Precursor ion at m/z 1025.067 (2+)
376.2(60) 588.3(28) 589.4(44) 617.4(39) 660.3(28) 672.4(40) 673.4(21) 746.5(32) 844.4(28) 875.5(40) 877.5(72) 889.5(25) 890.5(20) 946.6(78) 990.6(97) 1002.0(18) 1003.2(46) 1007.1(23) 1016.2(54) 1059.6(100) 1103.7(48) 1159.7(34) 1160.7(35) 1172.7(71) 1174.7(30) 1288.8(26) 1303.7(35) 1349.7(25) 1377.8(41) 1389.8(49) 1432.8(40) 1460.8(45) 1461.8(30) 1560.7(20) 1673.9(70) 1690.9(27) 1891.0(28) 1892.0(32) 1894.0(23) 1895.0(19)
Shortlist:
- [+229.1629]-ETEATNAILMEQIK[+229.1629] | 99%
Mods: a TMT 6/10/11-plex tag on the N-terminus and a TMT 6/10/11-plex tag on K14; Monoisotopic mass: 2048.1229 Da; Share of listed intensity explained: 72%; Bond coverage: 12 of 13; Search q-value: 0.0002; Organism: Homo sapiens
Fragment annotation: 376.2 is y1; 588.3 is y8++; 589.4 is b3; 617.4 is y3; 660.3 is b4; 746.5 is y4; 875.5 is b6; 877.5 is y5; 946.6 is b7; 990.6 is y6; 1016.2 is precursor-H2O++; 1059.6 is b8; 1103.7 is y7; 1172.7 is b9; 1174.7 is y8; 1288.8 is y9; 1303.7 is b10; 1389.8 is y10; 1432.8 is b11; 1460.8 is y11; 1461.8 is y11 isotope; 1560.7 is b12; 1673.9 is b13; 1690.9 is y13

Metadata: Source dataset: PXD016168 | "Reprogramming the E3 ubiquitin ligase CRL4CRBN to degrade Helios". Species of origin: Homo sapiens. Sample conditions: run type: fraction series; strain: Jurkat; material: cells; health: T-cell acute lymphoblastic leukemia cell line; time: 4 hours; tmt channels: vehicle (DMSO) x3, ALV1 1 µM, ALV2 1 µM; fraction: 9. The protease here was trypsin. Acquisition details: instrument Orbitrap Fusion Lumos, fragmentation CID. Expect fragment mass errors of up to 0.5 m/z.